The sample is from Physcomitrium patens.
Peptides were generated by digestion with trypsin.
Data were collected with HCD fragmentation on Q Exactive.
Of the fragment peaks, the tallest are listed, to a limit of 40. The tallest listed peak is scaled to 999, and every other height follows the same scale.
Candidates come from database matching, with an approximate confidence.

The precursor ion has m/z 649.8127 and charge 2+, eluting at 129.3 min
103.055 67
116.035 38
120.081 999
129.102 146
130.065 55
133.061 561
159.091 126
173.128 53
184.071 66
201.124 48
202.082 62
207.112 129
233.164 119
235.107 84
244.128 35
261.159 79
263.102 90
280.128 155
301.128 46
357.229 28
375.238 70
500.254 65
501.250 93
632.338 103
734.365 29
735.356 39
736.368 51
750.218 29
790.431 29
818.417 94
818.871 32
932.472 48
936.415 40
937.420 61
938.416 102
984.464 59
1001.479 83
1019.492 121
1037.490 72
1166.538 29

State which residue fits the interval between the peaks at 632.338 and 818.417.
The spacing of 186.079 matches tryptophan (W), whose residue mass is 186.079.

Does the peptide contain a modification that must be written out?
No.

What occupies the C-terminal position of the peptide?
Asparagine, symbol N.

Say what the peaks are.
133.06 [y1+ +N] | 280.13 [y2+ +F] | 375.24 [b3+ +KFV] | 632.34 [b6+ +EGA] | 818.42 [b7+ +W] | 1019.49 [b9+ +NS] | 116.04 [y1-NH3+] | 263.10 [y2-NH3+] | 357.23 [b3-H2O+] | 1001.48 [b9-H2O+] | 184.07 [int(NS-H2O)] | 202.08 [int(NS)] | 207.11 [int(SF-CO)] | 235.11 [int(SF)] | 301.13 [int(WN)] | 120.08 [immonium F] | 159.09 [immonium W]

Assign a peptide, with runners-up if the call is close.
KFVEGAWNSFN, probability 0.99

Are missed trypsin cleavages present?
1, located after K1.